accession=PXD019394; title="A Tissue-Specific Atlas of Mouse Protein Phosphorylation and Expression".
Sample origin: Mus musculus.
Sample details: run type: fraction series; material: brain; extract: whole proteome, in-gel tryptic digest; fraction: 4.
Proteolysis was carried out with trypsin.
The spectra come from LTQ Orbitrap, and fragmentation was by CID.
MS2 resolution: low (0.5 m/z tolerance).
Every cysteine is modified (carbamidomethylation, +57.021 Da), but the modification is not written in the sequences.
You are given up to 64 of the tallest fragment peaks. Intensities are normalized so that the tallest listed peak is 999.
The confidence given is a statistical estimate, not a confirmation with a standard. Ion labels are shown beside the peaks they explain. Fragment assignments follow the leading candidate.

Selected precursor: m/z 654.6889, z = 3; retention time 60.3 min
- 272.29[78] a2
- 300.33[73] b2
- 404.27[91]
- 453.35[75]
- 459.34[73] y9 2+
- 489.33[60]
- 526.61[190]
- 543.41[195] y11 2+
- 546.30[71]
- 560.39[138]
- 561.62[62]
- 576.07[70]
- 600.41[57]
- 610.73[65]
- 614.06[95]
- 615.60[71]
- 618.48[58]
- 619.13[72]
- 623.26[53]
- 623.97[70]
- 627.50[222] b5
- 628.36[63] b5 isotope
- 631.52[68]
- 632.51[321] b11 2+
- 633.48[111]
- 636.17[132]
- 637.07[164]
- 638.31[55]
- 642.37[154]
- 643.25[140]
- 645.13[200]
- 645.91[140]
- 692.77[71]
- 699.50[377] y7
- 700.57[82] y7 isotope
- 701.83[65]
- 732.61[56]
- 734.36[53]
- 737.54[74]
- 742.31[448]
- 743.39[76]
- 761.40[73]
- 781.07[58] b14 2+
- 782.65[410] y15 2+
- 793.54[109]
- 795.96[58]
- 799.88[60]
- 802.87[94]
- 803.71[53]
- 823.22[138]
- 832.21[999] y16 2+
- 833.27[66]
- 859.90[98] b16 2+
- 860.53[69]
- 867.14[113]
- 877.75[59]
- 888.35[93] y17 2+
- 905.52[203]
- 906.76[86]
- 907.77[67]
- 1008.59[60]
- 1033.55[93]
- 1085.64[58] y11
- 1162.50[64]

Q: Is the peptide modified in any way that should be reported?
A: Yes - oxidation on M11.

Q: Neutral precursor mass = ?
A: 1961.045 Da, obtained as 3 × (m/z − 1.00728).

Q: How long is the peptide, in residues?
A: It contains 18 residues.

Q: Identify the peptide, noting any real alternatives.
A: WLVIDHIPAAM[Oxidation]PTVTGPK
Estimated probability: 0.99